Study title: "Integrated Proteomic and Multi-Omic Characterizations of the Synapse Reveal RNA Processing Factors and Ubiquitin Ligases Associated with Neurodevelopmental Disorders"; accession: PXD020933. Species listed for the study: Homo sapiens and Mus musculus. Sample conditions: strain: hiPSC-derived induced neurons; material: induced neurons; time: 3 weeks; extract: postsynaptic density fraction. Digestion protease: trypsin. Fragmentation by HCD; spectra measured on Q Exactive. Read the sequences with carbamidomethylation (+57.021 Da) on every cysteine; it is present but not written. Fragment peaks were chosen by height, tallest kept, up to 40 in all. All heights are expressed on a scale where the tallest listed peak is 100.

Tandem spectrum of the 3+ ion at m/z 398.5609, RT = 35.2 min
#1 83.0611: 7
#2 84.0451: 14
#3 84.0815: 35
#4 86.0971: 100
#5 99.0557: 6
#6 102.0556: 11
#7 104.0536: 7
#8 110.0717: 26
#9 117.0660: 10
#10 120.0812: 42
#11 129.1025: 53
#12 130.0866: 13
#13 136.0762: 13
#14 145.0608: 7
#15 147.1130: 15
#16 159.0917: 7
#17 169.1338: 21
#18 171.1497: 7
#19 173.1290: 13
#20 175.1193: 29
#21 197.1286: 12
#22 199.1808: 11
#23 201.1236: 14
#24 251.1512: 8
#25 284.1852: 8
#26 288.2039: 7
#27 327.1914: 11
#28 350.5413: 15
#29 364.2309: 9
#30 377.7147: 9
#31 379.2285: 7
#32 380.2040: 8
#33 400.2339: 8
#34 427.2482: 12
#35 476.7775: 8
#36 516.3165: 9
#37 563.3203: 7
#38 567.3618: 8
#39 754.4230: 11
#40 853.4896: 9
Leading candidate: GSPVVTHDLLR (very high, 99%)
Calculated mass: 1192.6564 Da
Share of listed intensity explained: 42%
Bond coverage: 8 of 10
Taxon: Homo sapiens
Measured neutral mass: 1192.661 Da
Order not fixed by the main ion series: G1-S2, D8-L9
Peak assignments: 86.0971 [immonium L/I] | 110.0717 [immonium H] | 117.0660 [a2] | 145.0608 [b2] | 175.1193 [y1] | 288.2039 [y2] | 327.1914 [y5(2+)] | 350.5413 [y9(3+)] | 377.7147 [y6(2+)] | 427.2482 [y7(2+)] | 476.7775 [y8(2+)] | 516.3165 [y4] | 754.4230 [y6] | 853.4896 [y7]